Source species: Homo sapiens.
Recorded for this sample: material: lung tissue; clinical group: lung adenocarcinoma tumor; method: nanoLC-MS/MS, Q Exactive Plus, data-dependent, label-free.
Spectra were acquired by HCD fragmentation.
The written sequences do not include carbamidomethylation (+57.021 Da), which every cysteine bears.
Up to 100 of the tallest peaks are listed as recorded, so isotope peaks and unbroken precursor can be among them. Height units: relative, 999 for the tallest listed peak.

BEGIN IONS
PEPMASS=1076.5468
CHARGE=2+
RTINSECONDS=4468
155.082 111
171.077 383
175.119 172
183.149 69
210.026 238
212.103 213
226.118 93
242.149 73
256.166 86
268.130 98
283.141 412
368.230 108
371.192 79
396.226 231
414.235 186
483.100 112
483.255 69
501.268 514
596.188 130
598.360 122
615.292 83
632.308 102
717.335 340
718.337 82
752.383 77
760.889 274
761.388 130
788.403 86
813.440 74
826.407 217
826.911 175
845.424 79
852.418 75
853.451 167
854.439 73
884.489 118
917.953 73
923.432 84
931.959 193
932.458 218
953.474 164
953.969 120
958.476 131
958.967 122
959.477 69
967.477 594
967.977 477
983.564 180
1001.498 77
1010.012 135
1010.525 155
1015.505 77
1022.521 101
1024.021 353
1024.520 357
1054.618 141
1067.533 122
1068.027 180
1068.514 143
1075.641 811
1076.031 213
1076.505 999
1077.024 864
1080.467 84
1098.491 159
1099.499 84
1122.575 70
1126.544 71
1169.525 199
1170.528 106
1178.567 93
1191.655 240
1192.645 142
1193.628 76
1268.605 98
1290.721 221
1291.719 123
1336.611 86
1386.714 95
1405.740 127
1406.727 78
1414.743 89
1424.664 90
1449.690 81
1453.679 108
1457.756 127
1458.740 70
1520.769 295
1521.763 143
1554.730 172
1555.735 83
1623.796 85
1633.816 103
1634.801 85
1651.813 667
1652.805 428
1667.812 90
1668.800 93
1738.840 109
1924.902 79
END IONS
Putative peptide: KVADALTNAVAHVDDMPNALS
Match probability: 0.90
Also possible: -
Modified residues: none
Calculated monoisotopic mass: 2151.0630 Da
Bonds covered: 17 of 20
Species: Homo sapiens
Measured neutral mass: 2151.079 Da
Ion assignments:
m/z 501.268: y5
m/z 632.308: y6
m/z 1098.491: y10
m/z 1169.525: y11
m/z 1268.605: y12
m/z 1453.679: y14
m/z 1554.730: y15
m/z 1667.812: y16
m/z 1738.840: y17
m/z 1924.902: y19
m/z 414.235: b4
m/z 598.360: b6
m/z 813.440: b8
m/z 884.489: b9
m/z 983.564: b10
m/z 1191.655: b12
m/z 1290.721: b13
m/z 1405.740: b14
m/z 1520.769: b15
m/z 760.889: b15 2+
m/z 1651.813: b16
m/z 826.407: b16 2+
m/z 931.959: b18 2+
m/z 967.477: b19 2+
m/z 1024.021: b20 2+
m/z 483.255: y5-H2O
m/z 1080.467: y10-H2O
m/z 396.226: b4-H2O
m/z 752.383: b15-NH3 2+
m/z 1633.816: b16-H2O
m/z 923.432: b18-NH3 2+
m/z 958.476: b19-H2O 2+
m/z 1015.505: b20-NH3 2+
m/z 1067.533: parent-H2O 2+
m/z 1068.027: parent-NH3 2+
m/z 212.103: internal PN
m/z 242.149: internal AVA
m/z 283.141: internal PNA
m/z 371.192: internal ADAL
m/z 761.388: b15 2+ M+1
m/z 826.911: b16 2+ M+1
m/z 932.458: b18 2+ M+1
m/z 967.977: b19 2+ M+1
m/z 1024.520: b20 2+ M+1
m/z 1099.499: y10 M+1
m/z 1170.528: y11 M+1
m/z 1291.719: b13 M+1
m/z 1521.763: b15 M+1
m/z 1555.735: y15 M+1
m/z 1652.805: b16 M+1